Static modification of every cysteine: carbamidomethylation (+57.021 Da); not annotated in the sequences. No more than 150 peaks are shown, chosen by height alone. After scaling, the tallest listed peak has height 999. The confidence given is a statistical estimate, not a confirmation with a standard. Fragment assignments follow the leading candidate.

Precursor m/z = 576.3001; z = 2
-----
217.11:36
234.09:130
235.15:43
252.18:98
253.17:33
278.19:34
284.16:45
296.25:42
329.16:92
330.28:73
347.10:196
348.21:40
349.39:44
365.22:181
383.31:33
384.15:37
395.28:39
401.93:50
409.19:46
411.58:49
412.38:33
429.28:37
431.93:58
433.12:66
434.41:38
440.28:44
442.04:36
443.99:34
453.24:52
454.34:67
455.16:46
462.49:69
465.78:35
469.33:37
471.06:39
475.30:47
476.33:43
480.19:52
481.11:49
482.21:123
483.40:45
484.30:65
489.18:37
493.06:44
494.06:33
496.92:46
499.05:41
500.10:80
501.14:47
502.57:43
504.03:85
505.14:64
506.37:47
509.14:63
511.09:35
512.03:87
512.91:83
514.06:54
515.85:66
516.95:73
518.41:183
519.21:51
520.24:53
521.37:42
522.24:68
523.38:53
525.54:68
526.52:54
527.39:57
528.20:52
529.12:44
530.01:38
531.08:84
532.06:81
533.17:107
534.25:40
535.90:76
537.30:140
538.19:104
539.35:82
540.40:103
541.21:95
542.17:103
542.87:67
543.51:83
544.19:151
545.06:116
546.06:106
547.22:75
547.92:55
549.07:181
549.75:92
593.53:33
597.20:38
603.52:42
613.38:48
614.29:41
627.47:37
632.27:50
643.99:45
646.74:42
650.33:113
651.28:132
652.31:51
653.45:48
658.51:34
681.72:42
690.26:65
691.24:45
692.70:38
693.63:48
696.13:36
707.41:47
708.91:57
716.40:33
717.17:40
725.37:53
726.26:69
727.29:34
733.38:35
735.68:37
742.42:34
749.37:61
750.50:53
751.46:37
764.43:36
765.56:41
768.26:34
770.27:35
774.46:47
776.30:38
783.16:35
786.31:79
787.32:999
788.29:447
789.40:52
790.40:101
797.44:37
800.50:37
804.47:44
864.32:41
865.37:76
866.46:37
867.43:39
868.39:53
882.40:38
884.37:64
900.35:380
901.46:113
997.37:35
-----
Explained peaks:
284.16 → y2
690.26 → y5
787.32 → y6
900.35 → y7
252.18 → b2
365.22 → b3
868.39 → b7
997.37 → b8
234.09 → b2-H2O
347.10 → b3-H2O
788.29 → y6 M+1
901.46 → y7 M+1
Putative peptide: DK[+8.0142]LPNYEEK[+8.0142] (confidence 98%)
Modified residues: a heavy SILAC label on K2 and a heavy SILAC label on K9
Molecular formula: C38[13C]12H78N8[15N]4O18
Mass error: +1.3 ppm
Bonds covered: 5 of 8
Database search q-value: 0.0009
Source protein: Acireductone dioxygenase (ADI1, Q9BV57)
Location: 72-80
Observed mass: 1150.586 Da
Residues the ladder does not order: D1-K2, N5-E7

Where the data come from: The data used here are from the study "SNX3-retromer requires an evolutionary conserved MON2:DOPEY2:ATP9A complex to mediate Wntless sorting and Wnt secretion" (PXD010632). Taxonomy: Homo sapiens. SILAC-labelled (light/medium/heavy) RPE-1 cells lysed in NP40 buffer; GFP nanotrap immunoisolation; pooled beads eluted in LDS buffer; SDS-PAGE separation; LC-MS/MS on LTQ Orbitrap Velos. Experimental condition: strain: RPE-1; material: cell lysate; extract: GFP nanotrap immunoprecipitation; silac channels: GFP (light), GFP-SNX3 (medium), GFP-SNX12 (heavy). Proteolysis: trypsin. Run on LTQ Orbitrap Velos, fragmented with CID. MS2 resolution: low (0.5 m/z tolerance).